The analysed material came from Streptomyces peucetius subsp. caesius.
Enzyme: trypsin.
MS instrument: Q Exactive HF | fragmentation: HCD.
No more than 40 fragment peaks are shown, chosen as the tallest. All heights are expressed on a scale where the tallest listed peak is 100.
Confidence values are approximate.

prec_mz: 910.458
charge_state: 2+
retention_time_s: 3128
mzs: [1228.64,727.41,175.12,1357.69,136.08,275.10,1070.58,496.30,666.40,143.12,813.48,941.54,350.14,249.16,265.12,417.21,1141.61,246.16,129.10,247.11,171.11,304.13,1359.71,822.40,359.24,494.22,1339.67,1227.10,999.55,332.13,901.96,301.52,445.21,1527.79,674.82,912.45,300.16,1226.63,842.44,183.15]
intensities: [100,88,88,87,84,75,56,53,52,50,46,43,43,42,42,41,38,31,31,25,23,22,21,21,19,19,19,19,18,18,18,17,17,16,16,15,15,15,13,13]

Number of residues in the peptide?
The peptide is 16 residues long.

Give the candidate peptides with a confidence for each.
  EYGIESAEQFGIHLAR: 0.99

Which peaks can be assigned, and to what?
imm. Y = 136.08, int GI-CO = 143.12, int GI = 171.11, y1+ = 175.12, y2+ = 246.16, a2+ = 265.12, b2-H2O+ = 275.10, int GIE = 300.16, b3-H2O+ = 332.13, b3+ = 350.14, y3+ = 359.24, b4-H2O+ = 445.21, y4+ = 496.30, y6+ = 666.40, y7+ = 813.48, y8+ = 941.54, y9+ = 1070.58, y10+ = 1141.61, y11+ = 1228.64, y12-H2O+ = 1339.67, y12+ = 1357.69, y14+ = 1527.79

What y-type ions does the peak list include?
y1, y2, y3, y4, y6, y7, y8, y9, y10, y11, y12 and y14.

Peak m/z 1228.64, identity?
The ion at m/z 1228.64 is y11+, corresponding to the last 11 residues (SAEQFGIHLAR), charge 1+.